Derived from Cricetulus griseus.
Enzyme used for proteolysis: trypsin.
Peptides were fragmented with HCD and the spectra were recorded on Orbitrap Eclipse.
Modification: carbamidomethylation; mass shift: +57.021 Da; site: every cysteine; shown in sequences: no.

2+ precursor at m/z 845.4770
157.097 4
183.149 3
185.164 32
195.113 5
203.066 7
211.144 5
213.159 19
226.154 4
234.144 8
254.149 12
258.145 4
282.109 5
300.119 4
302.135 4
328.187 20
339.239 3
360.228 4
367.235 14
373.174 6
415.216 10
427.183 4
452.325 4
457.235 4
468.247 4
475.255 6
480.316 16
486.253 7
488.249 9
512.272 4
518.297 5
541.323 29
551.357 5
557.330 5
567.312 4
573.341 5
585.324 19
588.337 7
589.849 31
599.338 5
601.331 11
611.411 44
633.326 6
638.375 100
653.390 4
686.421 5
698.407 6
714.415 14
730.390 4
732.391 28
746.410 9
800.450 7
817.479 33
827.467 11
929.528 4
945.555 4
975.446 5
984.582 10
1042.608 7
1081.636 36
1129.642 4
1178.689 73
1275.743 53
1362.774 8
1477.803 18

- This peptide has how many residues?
  Residues: 15.

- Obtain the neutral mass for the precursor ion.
  1688.939 Da = 2 × (m/z − 1.00728).

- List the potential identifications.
  1. LVDSPPPPLWQLISK: 99%

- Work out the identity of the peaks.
  183.149: int PL-CO; 185.164: a2+; 195.113: int PP; 203.066: int DS; 211.144: int PL; 213.159: b2+; 234.144: y2+; 282.109: int DSP-H2O; 300.119: int DSP; 302.135: int VDS; 328.187: b3+; 415.216: b4+; 512.272: b5+; 541.323: y9++; 589.849: y10++; 638.375: y11++; 984.582: y8+; 1081.636: y9+; 1178.689: y10+; 1275.743: y11+; 1362.774: y12+; 1477.803: y13+